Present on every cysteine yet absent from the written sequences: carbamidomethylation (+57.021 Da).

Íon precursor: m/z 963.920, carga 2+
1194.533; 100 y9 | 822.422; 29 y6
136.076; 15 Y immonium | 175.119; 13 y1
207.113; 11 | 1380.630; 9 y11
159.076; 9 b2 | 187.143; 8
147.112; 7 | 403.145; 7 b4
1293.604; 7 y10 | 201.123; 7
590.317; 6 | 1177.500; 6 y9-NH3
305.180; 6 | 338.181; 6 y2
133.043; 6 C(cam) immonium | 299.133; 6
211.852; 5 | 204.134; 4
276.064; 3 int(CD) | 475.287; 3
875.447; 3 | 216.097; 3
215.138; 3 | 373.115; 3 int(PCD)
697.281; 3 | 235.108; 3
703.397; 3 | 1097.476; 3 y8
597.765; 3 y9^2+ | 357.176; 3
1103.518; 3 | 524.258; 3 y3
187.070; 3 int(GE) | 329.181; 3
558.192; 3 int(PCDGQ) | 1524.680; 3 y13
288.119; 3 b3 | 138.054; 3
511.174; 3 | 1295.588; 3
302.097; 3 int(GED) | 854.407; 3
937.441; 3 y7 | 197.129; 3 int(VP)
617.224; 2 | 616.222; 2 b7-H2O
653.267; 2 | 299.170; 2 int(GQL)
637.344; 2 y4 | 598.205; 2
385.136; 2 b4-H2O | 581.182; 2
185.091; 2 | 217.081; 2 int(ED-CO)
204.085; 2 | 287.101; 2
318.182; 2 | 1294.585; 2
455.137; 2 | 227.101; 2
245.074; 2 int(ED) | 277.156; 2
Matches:
  TGEDGSSVPCDGQLWYR	very high
PTMs: only the fixed ones; Monoisotopic mass: 1925.8214 Da; Intensity explained: 67%; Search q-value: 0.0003; Measured neutral mass: 1925.825 Da; Residues the ladder does not order: T1-G2, G5-S6, G12-Q13

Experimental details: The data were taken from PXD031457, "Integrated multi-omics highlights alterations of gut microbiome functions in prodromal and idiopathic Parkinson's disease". Experimental condition: organism: human gut metagenome; material: feces. Cleavage enzyme: trypsin. Mass spectrometer used: Q Exactive HF.